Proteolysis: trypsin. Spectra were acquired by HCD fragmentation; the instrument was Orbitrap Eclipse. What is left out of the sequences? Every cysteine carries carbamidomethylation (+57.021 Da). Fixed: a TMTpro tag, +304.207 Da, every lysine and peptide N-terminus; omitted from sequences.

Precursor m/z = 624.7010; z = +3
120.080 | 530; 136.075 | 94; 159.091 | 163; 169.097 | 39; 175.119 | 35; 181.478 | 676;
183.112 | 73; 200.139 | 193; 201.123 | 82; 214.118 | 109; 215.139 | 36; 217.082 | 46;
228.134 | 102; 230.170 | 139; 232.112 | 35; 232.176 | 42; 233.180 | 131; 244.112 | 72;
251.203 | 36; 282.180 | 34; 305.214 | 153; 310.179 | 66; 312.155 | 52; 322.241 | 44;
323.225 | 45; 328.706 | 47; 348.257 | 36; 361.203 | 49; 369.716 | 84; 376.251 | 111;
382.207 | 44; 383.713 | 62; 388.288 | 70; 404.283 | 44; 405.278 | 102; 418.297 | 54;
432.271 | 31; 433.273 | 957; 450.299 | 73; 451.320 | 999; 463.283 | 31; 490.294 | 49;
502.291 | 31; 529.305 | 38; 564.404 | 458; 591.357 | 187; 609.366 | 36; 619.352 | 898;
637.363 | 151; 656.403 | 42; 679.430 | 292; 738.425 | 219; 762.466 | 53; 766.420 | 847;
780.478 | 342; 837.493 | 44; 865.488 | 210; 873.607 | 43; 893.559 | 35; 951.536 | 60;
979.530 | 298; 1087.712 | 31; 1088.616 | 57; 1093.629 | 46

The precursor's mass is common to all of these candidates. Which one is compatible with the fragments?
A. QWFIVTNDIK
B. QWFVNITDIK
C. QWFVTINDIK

Result: B, QWFVNITDIK. Matched fragment ions of the b and y series: 6 for A, 10 for B and 7 for C.

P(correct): 0.99
Fragment annotation: [(120.080, "F immonium"), (159.091, "W immonium"), (200.139, "int NI-28"), (214.118, "int VN"), (215.139, "int IT"), (217.082, "int TD"), (228.134, "int NI"), (305.214, "whole tag"), (405.278, "a1"), (433.273, "b1"), (451.320, "y1"), (564.404, "y2"), (591.357, "a2"), (619.352, "b2"), (679.430, "y3"), (738.425, "a3"), (762.466, "y4-18"), (766.420, "b3"), (780.478, "y4"), (837.493, "a4"), (865.488, "b4"), (893.559, "y5"), (951.536, "a5"), (979.530, "b5")]